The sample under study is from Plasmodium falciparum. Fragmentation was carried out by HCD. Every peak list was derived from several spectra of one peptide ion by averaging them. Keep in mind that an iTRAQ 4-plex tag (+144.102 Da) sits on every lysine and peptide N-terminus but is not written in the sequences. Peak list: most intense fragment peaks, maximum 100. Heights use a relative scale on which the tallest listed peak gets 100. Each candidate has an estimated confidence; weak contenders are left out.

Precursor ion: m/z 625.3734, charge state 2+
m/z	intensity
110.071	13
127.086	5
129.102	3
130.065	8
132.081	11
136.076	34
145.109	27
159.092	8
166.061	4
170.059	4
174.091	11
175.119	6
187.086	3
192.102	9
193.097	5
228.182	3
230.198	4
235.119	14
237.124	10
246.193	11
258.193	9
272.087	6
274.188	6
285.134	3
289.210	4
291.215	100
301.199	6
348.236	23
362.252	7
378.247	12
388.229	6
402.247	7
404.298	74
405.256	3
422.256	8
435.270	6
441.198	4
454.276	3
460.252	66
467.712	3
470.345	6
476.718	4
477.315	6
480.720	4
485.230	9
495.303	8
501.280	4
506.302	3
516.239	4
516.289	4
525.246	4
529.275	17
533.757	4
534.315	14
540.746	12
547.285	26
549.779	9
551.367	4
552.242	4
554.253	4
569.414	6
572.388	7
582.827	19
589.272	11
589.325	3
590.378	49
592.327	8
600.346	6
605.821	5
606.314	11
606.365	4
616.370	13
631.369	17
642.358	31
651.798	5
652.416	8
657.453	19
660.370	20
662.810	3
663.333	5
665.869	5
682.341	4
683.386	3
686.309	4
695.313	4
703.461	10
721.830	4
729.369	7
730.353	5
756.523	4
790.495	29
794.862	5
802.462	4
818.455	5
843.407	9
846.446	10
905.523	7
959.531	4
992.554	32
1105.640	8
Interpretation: ISDSLWIK [0.99]
Mods: only the fixed ones
Elemental formula: C53[13C]6H96N12[15N]2O15
Calculated monoisotopic mass: 1248.7322 Da
Intensity explained: 49%
Assigned peaks: y1 (291.215); y2 (404.298); b3 (460.252); y3 (590.378); y7 (992.554); b5-H2O (642.358); y5 (790.495); intact tag (145.109); b4 (547.285); b5 (660.370); b4-H2O (529.275); precursor-H2O^2+ (616.370); y4 (703.461); b6 (846.446); b1 (258.193); W immonium (159.092); y6 (905.523); y1-NH3 (274.188); a6 (818.455); b7 (959.531); a1 (230.198)